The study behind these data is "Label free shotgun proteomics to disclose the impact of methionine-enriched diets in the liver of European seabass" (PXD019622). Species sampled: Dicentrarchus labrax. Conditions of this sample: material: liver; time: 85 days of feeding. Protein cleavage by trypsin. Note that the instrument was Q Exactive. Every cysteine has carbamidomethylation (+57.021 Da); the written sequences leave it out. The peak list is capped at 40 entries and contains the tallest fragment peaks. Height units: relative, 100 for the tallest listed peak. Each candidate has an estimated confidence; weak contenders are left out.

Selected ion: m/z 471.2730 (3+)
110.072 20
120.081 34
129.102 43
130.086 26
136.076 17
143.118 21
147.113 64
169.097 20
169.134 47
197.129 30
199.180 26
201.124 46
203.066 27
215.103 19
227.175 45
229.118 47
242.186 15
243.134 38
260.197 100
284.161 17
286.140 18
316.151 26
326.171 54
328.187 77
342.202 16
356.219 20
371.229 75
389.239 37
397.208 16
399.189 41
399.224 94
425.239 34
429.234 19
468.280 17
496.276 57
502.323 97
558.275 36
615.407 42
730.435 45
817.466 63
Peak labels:
147.11,y1 +K
260.20,y2 +I
389.24,y3 +E
502.32,y4 +I
615.41,y5 +I
730.44,y6 +D
817.47,y7 +S
229.12,b2 +LD
328.19,b3 +V
399.22,b4 +A
496.28,b5 +P
129.10,y1-H2O
130.09,y1-NH3
242.19,y2-H2O
371.23,y3-H2O
201.12,a2
468.28,a5
169.10,int. AP
169.13,int. PV-CO
197.13,int. PV
199.18,int. II-CO
203.07,int. SD
215.10,int. DV
227.18,int. II
243.13,int. IE
284.16,int. PVS
286.14,int. DVA
316.15,int. SDI
342.20,int. DII
356.22,int. IIE
399.19,int. PVSD
429.23,int. SDII
Best hit: LDVAPVSDIIEIK - 99%
PTMs: none | Precursor mass error: +0.1 ppm | Source protein: Electron transfer flavoprotein subunit alpha (etfa, A0A8C4FC33) | Organism: Dicentrarchus labrax | Observed mass: 1410.797 Da | Stretches of unproven order: L1-D2